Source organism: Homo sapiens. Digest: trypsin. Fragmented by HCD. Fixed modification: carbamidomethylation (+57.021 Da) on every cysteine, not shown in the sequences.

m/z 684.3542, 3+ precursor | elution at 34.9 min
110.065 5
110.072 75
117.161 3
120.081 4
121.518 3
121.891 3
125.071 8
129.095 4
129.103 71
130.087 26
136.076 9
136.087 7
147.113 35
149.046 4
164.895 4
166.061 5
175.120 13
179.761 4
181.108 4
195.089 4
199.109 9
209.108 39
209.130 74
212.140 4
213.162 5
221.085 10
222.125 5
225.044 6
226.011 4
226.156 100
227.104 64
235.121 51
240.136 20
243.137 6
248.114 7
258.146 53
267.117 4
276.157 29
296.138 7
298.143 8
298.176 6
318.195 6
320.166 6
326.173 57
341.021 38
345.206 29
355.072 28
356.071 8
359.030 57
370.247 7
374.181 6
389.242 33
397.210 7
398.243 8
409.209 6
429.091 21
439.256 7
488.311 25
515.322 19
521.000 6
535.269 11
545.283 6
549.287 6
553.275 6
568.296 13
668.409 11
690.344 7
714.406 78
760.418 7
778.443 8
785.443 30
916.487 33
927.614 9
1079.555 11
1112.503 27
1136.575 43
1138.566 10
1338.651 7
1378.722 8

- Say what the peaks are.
  immonium H (110.072), y1-H2O (129.103), y1-NH3 (130.087), immonium Y (136.076), y1 (147.113), internal HG (195.089), internal PE-CO (199.109), b2-NH3 (209.130), internal VL (213.162), b2 (226.156), internal PE (227.104), internal PH (235.121), internal LQ(+0.98) (243.137), y2-H2O (258.146), y2 (276.157), internal HAS (296.138), internal APE (298.143), internal PEV (326.173), b3-H2O (345.206), y3 (389.242), internal APEV (397.210), internal PEVL (439.256), y4 (488.311), b11++ (568.296), y6 (714.406), b8-H2O (760.418), y7 (785.443), y8 (916.487), y9 (1079.555), y10 (1136.575)

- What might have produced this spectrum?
  1. KPHASVGTHGYMAPEVLQ(+0.98)K | very high

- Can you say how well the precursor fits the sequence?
  Calculated m/z 684.3508 implies an error of +5.0 ppm.

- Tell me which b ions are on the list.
  b2 and b11.

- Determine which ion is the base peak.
  Assignment for m/z 226.156: b2, i.e. the first 2 residues (KP), charge 1+.

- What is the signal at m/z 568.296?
  m/z 568.296 is identified as b11++, representing the first 11 residues (KPHASVGTHGY), charge 2+.